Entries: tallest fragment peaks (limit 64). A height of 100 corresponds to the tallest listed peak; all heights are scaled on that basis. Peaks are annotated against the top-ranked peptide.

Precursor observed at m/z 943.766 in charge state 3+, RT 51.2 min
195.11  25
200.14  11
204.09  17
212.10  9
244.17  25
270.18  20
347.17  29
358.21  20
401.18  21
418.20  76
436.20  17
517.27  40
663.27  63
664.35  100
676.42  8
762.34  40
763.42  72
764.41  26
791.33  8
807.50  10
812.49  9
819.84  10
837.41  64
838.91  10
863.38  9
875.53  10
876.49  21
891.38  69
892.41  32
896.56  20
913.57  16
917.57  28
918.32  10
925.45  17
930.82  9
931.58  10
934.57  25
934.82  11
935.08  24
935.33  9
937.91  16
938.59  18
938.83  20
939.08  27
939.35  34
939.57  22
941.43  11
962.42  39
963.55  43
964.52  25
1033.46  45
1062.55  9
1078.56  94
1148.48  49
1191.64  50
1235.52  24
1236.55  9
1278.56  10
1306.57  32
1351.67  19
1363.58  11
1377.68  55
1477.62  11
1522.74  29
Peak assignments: 347.17 [y(3)], 418.20 [y(4)], 517.27 [y(5)], 664.35 [y(6)], 763.42 [y(7)], 876.49 [y(8)], 1078.56 [y(10)], 1191.64 [y(11)], 1351.67 [y(12)], 1522.74 [y(14)], 401.18 [b(3)], 663.27 [b(5)], 762.34 [b(6)], 891.38 [b(7)], 962.42 [b(8)], 1033.46 [b(9)], 1148.48 [b(10)], 1235.52 [b(11)], 1306.57 [b(12)], 1363.58 [b(13)], 1477.62 [b(14)], 863.38 [a(7)], 1278.56 [a(12)]
Top candidate: REDFDVEAADSAGNC(cam)LDSLVFVAGDR at M+1
Assignment confidence: 0.90
Theoretical neutral mass: 2827.2719 Da | Bonds covered: 19 of 25 | Source protein: Complement C1s subcomponent (C1S, P09871) | Residues: 220-245 | Taxon: Homo sapiens

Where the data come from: The specimen is from Homo sapiens. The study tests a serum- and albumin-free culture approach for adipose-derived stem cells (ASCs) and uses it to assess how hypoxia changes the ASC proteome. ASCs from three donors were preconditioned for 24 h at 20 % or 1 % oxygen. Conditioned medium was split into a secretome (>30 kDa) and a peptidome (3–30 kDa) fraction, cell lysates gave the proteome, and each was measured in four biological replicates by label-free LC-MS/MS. Recorded for this sample: strain: primary adipose-derived stem cells; medium: StemPro E8 serum- and albumin-free medium; time: 24 h preconditioning; method: nanoUPLC C18 reversed phase, Q Exactive Plus, positive mode, label-free. The protease here was trypsin. Fragmentation: HCD.